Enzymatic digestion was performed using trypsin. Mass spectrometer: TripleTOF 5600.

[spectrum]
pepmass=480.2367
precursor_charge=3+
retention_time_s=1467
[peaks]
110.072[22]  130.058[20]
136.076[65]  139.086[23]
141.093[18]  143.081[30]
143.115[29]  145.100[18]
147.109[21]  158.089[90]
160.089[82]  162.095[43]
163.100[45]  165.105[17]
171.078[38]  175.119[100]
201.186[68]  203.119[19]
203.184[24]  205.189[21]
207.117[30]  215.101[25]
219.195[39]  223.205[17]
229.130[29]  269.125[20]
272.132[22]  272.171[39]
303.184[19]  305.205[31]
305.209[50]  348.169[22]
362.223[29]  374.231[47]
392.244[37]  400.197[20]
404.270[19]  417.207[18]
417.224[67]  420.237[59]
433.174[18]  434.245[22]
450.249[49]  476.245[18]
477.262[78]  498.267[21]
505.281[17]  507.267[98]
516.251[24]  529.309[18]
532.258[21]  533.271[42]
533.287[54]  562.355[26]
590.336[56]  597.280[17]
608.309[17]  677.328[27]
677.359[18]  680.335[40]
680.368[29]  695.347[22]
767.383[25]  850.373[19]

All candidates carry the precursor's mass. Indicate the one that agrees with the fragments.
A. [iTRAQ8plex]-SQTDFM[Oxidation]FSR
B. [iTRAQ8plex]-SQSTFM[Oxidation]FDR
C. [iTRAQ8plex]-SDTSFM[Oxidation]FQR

The answer is [iTRAQ8plex]-SDTSFM[Oxidation]FQR, option C.

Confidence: 0.99
Explained peaks:
175.119	y1+
392.244	b1+
450.249	y3+
507.267	b2+
597.280	y4+
608.309	b3+
677.328	b4-H2O+
695.347	b4+
767.383	y6-CH4SO+